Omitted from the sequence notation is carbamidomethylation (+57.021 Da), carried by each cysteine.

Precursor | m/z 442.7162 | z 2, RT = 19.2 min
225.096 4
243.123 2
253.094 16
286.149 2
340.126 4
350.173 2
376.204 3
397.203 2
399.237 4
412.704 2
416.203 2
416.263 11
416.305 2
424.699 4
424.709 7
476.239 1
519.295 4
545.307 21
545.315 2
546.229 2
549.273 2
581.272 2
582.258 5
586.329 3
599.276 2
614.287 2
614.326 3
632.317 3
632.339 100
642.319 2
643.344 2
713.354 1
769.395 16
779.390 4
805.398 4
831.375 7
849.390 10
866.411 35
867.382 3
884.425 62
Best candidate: DHSELQR (99%)
Theoretical neutral mass: 883.4148 Da
Matched intensity: 68%
Cleavages seen: 5 of 6
Protein match: Uncharacterized protein (A0A6M4B9T0)
Location: 630-636
Precursor neutral mass: 883.418 Da
What each peak is:
225.096 4 a2
243.123 2 ?
253.094 16 b2
286.149 2 y2-17
340.126 4 b3
350.173 2 ?
376.204 3 ?
397.203 2 ?
399.237 4 y3-17
412.704 2 ?
416.203 2 ?
416.263 11 y3
416.305 2 ?
424.699 4 ?
424.709 7 ?
476.239 1 ?
519.295 4 ?
545.307 21 y4
545.315 2 ?
546.229 2 ?
549.273 2 ?
581.272 2 ?
582.258 5 b5
586.329 3 ?
599.276 2 ?
614.287 2 ?
614.326 3 y5-18
632.317 3 ?
632.339 100 y5
642.319 2 ?
643.344 2 ?
713.354 1 ?
769.395 16 y6
779.390 4 ?
805.398 4 ?
831.375 7 ?
849.390 10 ?
866.411 35 ?
867.382 3 ?
884.425 62 parent

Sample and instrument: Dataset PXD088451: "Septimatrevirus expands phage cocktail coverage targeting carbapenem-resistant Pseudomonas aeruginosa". Cleavage enzyme: trypsin. MS/MS acquired on timsTOF HT.